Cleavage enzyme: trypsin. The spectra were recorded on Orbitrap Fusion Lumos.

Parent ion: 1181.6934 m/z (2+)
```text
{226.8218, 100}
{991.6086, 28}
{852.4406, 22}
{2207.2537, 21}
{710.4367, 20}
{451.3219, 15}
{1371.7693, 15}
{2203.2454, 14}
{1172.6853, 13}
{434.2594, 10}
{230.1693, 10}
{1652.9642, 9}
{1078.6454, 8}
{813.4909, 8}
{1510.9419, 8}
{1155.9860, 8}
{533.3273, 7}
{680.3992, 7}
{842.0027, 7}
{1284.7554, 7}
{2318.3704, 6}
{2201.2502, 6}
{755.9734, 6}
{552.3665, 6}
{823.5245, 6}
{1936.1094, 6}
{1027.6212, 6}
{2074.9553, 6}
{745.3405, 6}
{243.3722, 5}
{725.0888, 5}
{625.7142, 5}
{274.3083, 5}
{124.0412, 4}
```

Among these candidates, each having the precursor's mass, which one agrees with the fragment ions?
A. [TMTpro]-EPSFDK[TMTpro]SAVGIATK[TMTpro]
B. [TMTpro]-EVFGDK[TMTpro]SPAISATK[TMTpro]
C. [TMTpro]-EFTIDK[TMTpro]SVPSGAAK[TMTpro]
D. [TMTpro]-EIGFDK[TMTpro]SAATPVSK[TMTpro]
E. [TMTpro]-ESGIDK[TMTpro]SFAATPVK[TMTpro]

B, that is, [TMTpro]-EVFGDK[TMTpro]SPAISATK[TMTpro]. Matched b and y ions per candidate: 3 for A, 17 for B, 2 for C, 2 for D and 2 for E.

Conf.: secure
Peaks accounted for:
y7 991.6086
b5 852.4406
y4 710.4367
y1 451.3219
b7 1371.7693
precursor-18^2 1172.6853
b1 434.2594
b10 1652.9642
y8 1078.6454
y10^2 813.4909
y9 1510.9419
b2 533.3273
b3 680.3992
y11^2 842.0027
b6 1284.7554
y9^2 755.9734
y2 552.3665
y5 823.5245